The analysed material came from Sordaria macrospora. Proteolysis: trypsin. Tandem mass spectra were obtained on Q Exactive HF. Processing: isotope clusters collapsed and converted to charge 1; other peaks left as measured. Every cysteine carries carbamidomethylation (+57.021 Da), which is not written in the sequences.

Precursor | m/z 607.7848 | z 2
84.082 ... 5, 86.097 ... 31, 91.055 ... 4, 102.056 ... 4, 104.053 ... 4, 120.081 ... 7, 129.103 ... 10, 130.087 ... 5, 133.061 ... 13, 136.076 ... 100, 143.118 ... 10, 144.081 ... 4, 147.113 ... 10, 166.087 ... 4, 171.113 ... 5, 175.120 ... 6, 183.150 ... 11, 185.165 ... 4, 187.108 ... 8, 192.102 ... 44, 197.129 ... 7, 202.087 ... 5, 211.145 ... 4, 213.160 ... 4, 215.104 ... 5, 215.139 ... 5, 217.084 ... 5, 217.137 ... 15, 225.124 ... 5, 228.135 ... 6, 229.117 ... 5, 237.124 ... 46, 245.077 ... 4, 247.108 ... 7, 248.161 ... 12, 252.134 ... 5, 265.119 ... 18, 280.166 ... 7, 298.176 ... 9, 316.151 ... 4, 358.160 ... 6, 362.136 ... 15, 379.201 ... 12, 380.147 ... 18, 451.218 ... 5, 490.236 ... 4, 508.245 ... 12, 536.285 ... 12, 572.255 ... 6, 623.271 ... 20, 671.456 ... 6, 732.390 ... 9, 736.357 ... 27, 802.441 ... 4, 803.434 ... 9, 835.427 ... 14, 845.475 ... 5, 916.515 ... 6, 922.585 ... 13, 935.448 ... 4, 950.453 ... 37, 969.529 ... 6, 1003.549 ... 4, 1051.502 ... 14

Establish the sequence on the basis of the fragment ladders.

The neutral mass is 1213.555 Da for the 2+ precursor at m/z 607.7848.

Starting from water plus a proton (19.018), the y series reads from the C-terminus:
y1 147.113: +128.095 = K
y2 248.161: +101.048 = T
y3 379.201: +131.040 = M
y4 508.245: +129.044 = E
y5 623.271: +115.026 = D
y6 736.357: +113.086 = L/I
y7 835.427: +99.070 = V
y8 950.453: +115.026 = D
y9 1051.502: +101.049 = T
Whole peptide (MH+) minus the last y ion: 163.06 = Y

b ions read from the N-terminal end; the starting point is a proton (1.007):
b2 265.119: +264.112 = perhaps T + Y (order unknown)
b3 380.147: +115.028 = D

matched_peptide = YTDVIDEMTK; calculated_mass = 1213.554 Da. The steps do not tell L from I, so the letters chosen there are not shown by the ladders.

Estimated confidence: 0.99
Marked peaks:
y1 147.113
y2 248.161
y3 379.201
y4 508.245
y5 623.271
y6 736.357
y7 835.427
y8 950.453
y9 1051.502
b2 265.119
b3 380.147
y1-H2O 129.103
y1-NH3 130.087
y4-H2O 490.236
b2-H2O 247.108
b3-H2O 362.136
a2 237.124
internal VI-CO 185.165
internal DV-CO 187.108
internal VI 213.160
internal DV 215.104
internal TD 217.084
internal ID 229.117
internal DE 245.077
internal TDV 316.151
internal IDE 358.160
imm K-NH3 84.082
imm L/I 86.097
imm E 102.056
imm M 104.053
imm Y 136.076